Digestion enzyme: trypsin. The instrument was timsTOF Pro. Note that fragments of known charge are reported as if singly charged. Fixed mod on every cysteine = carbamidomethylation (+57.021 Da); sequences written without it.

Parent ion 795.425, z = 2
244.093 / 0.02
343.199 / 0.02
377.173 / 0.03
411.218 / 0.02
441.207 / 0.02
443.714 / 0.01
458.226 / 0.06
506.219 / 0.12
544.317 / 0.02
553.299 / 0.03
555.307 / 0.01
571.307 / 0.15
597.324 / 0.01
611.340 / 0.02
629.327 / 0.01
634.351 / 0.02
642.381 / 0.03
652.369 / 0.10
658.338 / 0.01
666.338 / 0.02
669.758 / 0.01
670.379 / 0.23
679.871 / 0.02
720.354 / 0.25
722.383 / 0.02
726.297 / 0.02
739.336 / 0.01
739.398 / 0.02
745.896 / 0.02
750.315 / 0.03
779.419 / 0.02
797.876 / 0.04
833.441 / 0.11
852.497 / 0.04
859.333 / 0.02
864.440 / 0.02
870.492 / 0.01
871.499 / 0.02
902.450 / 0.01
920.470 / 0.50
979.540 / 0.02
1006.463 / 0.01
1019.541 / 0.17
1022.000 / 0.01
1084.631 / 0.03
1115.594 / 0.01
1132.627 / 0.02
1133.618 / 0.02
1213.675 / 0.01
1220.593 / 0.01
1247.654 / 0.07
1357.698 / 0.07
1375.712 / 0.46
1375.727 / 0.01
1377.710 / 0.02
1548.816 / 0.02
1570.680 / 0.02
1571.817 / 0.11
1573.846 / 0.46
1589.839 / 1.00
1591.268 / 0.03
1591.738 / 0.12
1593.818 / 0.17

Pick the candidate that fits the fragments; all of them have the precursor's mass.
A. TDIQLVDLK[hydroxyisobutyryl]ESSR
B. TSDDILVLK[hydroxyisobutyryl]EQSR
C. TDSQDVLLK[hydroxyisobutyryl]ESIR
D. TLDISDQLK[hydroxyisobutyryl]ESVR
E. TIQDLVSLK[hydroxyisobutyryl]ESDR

Candidate E: TIQDLVSLK[hydroxyisobutyryl]ESDR.

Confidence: probable, 90%
Peak labels:
y4 506.219
y5 720.354
y6 833.441
y7 920.470
y8 1019.541
y9 1132.627
y10 1247.654
y11 1375.712
b3 343.199
b4 458.226
b5 571.307
b6 670.379
b8 870.492
b9 1084.631
b10 1213.675
y7-H2O 902.450
y9-NH3 1115.594
y11-H2O 1357.698
b5-H2O 553.299
b6-H2O 652.369
b7-H2O 739.398
b8-H2O 852.497
a6 642.381
p 1589.839
QD internal 244.093